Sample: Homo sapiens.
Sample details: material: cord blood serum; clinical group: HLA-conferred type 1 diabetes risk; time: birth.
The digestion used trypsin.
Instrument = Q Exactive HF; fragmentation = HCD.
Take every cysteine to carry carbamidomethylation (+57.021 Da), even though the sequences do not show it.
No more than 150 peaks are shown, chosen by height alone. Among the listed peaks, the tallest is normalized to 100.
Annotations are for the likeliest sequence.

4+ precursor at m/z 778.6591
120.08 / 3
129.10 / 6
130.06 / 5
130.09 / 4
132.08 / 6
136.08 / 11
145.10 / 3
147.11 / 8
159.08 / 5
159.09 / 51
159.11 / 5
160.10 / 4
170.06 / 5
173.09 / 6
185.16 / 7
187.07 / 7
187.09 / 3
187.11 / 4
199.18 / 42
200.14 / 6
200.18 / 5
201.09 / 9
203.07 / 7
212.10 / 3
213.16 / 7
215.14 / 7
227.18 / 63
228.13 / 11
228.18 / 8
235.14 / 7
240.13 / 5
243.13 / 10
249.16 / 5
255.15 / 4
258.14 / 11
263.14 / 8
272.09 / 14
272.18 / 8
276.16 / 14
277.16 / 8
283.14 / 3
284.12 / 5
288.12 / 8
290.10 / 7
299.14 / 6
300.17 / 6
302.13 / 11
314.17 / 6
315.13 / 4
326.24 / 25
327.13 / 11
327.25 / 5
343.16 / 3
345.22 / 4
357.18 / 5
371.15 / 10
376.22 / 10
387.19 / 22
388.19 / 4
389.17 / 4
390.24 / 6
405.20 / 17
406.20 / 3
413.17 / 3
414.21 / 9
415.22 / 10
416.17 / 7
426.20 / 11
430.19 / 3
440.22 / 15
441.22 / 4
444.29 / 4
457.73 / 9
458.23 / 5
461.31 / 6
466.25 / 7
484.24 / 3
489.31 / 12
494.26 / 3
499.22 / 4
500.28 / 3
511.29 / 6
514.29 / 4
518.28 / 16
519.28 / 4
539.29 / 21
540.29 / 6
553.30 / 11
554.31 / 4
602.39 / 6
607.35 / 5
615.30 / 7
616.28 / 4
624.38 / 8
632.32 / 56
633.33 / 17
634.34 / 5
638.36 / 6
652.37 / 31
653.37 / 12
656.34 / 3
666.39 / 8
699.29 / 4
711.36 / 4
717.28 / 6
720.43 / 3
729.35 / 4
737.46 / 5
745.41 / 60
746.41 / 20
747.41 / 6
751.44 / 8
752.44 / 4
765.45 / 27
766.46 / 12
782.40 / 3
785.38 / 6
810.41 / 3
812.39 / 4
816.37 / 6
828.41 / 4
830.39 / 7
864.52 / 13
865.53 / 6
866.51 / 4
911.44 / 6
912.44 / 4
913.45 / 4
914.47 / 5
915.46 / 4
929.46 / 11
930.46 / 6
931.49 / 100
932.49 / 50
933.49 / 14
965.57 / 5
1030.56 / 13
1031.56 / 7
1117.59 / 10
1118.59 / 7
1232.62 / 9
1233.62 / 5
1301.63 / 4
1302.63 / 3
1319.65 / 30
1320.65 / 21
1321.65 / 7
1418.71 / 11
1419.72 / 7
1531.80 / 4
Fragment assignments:
931.49 → y7
227.18 → b2
745.41 → y6
632.32 → y5
159.09 → imm. W
932.49 → y7 M+1
199.18 → a2
652.37 → b5
1319.65 → y11
765.45 → b6
326.24 → b3
387.19 → y3-H2O
1320.65 → y11 M+1
539.29 → int(LVYY)
746.41 → y6 M+1
633.33 → y5 M+1
405.20 → y3
518.28 → y4
440.22 → int(YYI)
272.09 → int(SDS-H2O)
933.49 → y7 M+2
276.16 → y2
864.52 → b7
1030.56 → y8
653.37 → b5 M+1
489.31 → b4
766.46 → b6 M+1
258.14 → y2-H2O
228.13 → int(LN)
426.20 → int(VYY)
302.13 → int(TAE)
327.13 → int(YY)
1418.71 → y12
136.08 → imm. Y
1117.59 → y9
243.13 → int(EL)
415.22 → int(TAEL)
376.22 → int(LVY)
1232.62 → y10
457.73 → y7-NH3++
201.09 → int(AE)
414.21 → int(WLN)
624.38 → a5
277.16 → int(YI)
263.14 → int(VY)
272.18 → int(WL-CO)
228.18 → b2 M+1
147.11 → y1
288.12 → int(TGE)
615.30 → y5-NH3
1321.65 → y11 M+2
213.16 → int(LV)
215.14 → int(EL-CO)
185.16 → int(LV-CO)
203.07 → int(SD)
1118.59 → y9 M+1
235.14 → int(VY-CO)
187.07 → int(GE)
1031.56 → y8 M+1
290.10 → int(SDS)
466.25 → y7++
1419.72 → y12 M+1
173.09 → int(TA)
461.31 → a4
300.17 → int(WL)
129.10 → y1-H2O
747.41 → y6 M+2
314.17 → int(AEL)
865.53 → b7 M+1
540.29 → int(LVYY) M+1
299.14 → int(YY-CO)
200.14 → int(LN-CO)
965.57 → b8
914.47 → y7-NH3
249.16 → int(YI-CO)
284.12 → int(TAE-H2O)
200.18 → a2 M+1
1233.62 → y10 M+1
357.18 → int(NIE)
327.25 → b3 M+1
159.11 → int(VS-CO)
737.46 → a6
458.23 → y7-NH3++ M+1
159.08 → int(TG)
1301.63 → y11-H2O
160.10 → imm. W M+1
187.11 → int(VS)
441.22 → int(YYI) M+1
389.17 → int(VSDS)
1531.80 → y13
315.13 → int(GEQ)
130.09 → y1-NH3
519.28 → y4 M+1
388.19 → y3-H2O M+1
406.20 → y3 M+1
430.19 → int(EQTA)
145.10 → int(TA-CO)
500.28 → y4-H2O
Putative IDs:
1. LLVYYIVTGEQTAELVSDSVWLNIEEK: almost certain
Modifications: none | Chemical formula: C143H223N31O46 | Monoisotopic mass: 3110.6063 Da | Precursor mass error: +0.3 ppm | Matched intensity: 83% | Bonds covered: 20 of 26 | Organism: Homo sapiens | Stretches of unproven order: G9-E14